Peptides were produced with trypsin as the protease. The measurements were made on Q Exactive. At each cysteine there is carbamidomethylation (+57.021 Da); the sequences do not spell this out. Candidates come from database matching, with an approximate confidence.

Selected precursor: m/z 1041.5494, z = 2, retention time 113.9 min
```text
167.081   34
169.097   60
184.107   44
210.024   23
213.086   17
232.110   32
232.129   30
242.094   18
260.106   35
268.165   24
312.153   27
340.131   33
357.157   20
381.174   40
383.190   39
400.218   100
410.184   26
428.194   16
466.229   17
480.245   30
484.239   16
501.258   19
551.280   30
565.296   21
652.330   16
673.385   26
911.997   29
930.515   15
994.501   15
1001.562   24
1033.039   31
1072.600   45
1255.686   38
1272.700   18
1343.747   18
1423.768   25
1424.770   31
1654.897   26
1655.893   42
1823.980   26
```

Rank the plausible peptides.
QMPAPDVATVAATSKLTPAVN (firm)

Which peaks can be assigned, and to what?
400.218 y4; 169.097 internal PA; 1072.600 y11; 1655.893 y17 13C; 381.174 internal PAPD; 383.190 y4-NH3; 1255.686 y13-NH3; 260.106 b2; 340.131 b3-NH3; 232.110 a2; 1033.039 p-NH3++; 480.245 internal PAPDV; 551.280 internal PAPDVA; 232.129 y2; 911.997 y19++; 312.153 internal PDV; 1654.897 y17; 410.184 b4-H2O; 1001.562 y10; 268.165 internal PAV; 357.157 b3; 1343.747 y14; 1272.700 y13; 242.094 b2-H2O; 213.086 internal PD; 484.239 y5-NH3; 428.194 b4; 930.515 y9

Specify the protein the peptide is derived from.
dihydrolipoyllysine-residue acetyltransferase (ECC02_005820, A0A7J6Y4U5, Trypanosoma cruzi), residues 214 to 234 (not unique: other genes encoding it, 1).

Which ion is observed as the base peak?
The peak at m/z 400.218 is the ion y4, which here means the last 4 residues (PAVN), charge 1+.

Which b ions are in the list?
b2, b3 and b4.

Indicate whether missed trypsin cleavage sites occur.
1 missed, following K15.